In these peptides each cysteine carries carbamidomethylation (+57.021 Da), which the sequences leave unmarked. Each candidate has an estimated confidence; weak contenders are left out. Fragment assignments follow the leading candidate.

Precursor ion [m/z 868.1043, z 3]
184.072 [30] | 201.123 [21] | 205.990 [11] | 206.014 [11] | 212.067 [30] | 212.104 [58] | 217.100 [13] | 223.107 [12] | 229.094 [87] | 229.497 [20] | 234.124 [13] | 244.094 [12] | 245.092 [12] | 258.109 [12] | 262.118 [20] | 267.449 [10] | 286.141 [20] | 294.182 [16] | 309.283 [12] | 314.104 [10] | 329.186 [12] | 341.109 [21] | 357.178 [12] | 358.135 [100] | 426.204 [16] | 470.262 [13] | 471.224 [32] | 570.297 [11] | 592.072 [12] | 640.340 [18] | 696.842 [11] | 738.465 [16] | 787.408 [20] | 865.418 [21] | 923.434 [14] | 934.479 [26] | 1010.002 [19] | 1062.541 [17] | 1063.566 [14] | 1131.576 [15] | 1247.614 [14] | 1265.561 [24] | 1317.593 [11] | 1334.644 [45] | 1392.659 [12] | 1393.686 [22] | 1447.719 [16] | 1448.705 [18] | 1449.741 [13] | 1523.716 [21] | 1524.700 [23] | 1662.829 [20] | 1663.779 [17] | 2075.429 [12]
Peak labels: 201.123 is internal-LS; 212.067 is b2-17; 229.094 is b2; 244.094 is internal-NE; 341.109 is b3-17; 357.178 is internal-NEI; 358.135 is b3; 470.262 is internal-NEII; 471.224 is b4; 640.340 is y5; 787.408 is y6; 923.434 is b8-17; 934.479 is y7; 1010.002 is y17^2+; 1062.541 is y8; 1247.614 is y10; 1334.644 is y11; 1447.719 is y12; 1523.716 is b14-17; 1662.829 is y14
Peptide: NNEIIDIQNTLSNAQFFENLHK (prob. 99%)
Calculated mass: 2601.2823 Da; Error: +3.4 ppm; Backbone bonds with an ion: 12 of 21; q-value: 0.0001; Precursor neutral mass: 2601.291 Da

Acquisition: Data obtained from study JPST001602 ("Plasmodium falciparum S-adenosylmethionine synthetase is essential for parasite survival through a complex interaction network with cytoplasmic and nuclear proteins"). Experimental condition: organism: Plasmodium falciparum; strain: NF54; extract: streptavidin pull-down of biotinylated proteins; method: nanoLC-MS/MS Orbitrap Exploris 480 DDA positive mode. The protein sample was treated with trypsin for digestion. Peptide fragmentation: HCD.